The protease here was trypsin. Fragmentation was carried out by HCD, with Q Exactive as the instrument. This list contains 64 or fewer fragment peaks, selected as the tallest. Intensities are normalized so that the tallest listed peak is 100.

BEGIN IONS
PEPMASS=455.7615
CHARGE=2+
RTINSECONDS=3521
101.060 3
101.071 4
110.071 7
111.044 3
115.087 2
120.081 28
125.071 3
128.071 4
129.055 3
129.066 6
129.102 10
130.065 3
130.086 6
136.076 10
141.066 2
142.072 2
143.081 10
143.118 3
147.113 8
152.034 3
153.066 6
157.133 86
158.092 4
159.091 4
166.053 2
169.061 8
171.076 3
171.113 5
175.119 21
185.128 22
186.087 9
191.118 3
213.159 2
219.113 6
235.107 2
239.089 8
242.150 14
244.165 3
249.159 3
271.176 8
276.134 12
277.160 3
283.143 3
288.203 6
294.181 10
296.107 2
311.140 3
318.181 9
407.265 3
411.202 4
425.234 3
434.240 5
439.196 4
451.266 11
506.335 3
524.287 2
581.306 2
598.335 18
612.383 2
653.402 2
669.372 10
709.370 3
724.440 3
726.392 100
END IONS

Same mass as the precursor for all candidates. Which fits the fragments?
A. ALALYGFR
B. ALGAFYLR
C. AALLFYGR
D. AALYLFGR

ALGAFYLR, choice B. Matched b and y ions per candidate: 3 for A, 8 for B, 2 for C and 2 for D.

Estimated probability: 99%
Annotation:
y6 726.392
a2 157.133
immonium F 120.081
b2 185.128
y1 175.119
y4 598.335
b3 242.150
int(GAF) 276.134
y3 451.266
immonium Y 136.076
y5 669.372
y2-NH3 271.176
int(AF) 219.113
y2 288.203
int(GA) 129.066
y3-NH3 434.240
int(LG) 171.113
y1-NH3 158.092
int(GA-CO) 101.071
int(GAFY) 439.196
y6-NH3 709.370
int(AF-CO) 191.118
int(FY) 311.140
int(LG-CO) 143.118
int(FY-CO) 283.143
y4-NH3 581.306